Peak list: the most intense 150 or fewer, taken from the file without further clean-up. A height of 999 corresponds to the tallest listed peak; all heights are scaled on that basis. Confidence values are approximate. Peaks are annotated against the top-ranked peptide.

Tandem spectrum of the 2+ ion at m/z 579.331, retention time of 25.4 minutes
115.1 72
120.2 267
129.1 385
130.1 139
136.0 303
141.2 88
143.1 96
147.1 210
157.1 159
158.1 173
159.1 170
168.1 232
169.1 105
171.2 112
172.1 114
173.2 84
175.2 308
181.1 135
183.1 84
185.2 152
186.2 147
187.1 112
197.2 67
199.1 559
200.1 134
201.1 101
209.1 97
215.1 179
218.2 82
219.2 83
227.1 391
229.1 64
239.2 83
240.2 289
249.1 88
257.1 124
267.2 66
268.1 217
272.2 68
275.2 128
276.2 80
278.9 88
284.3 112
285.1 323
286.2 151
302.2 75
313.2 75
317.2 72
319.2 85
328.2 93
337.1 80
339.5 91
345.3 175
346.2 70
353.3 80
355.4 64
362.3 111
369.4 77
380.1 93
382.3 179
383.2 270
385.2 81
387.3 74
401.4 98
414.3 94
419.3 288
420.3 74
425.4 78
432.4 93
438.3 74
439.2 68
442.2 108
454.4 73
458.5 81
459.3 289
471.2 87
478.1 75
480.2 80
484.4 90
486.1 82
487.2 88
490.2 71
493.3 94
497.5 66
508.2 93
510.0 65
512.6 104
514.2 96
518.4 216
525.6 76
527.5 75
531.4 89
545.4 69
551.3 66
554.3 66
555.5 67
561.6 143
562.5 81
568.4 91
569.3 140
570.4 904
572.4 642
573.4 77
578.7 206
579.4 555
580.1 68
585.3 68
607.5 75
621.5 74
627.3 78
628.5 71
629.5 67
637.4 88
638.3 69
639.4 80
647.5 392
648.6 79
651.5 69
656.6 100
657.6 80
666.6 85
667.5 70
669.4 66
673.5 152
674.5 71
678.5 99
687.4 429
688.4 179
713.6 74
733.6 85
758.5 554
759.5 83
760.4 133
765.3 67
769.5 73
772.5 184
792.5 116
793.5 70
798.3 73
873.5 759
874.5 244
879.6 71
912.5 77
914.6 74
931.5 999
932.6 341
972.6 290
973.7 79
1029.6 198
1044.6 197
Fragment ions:
129.1,y1-H2O+
147.1,y1+
199.1,a2+
209.1,b2-H2O+
218.2,y2+
227.1,b2+
275.2,y3+
284.3,b3+
345.3,y4-NH3+
362.3,y4+
419.3,y5+
420.3,y5+ 13C
518.4,y6+
570.4,precursor-H2O++
647.5,y7+
648.6,y7+ 13C
760.4,y8+
874.5,y9+
914.6,y10-NH3+
931.5,y10+
932.6,y10+ 13C
1044.6,y11+
Peptide: ILGNIEVGSGAK (0.99)
Monoisotopic mass: 1156.6452 Da | Cleavages seen: 11 of 11 | Measured neutral mass: 1156.647 Da | Residues whose order the peaks leave open: none

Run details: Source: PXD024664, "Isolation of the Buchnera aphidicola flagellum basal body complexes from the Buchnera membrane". The sample comes from Buchnera aphidicola str. APS (Acyrthosiphon pisum). Digested with trypsin. Spectra were acquired on Orbitrap Fusion. Fragment m/z values are accurate only to about 0.5.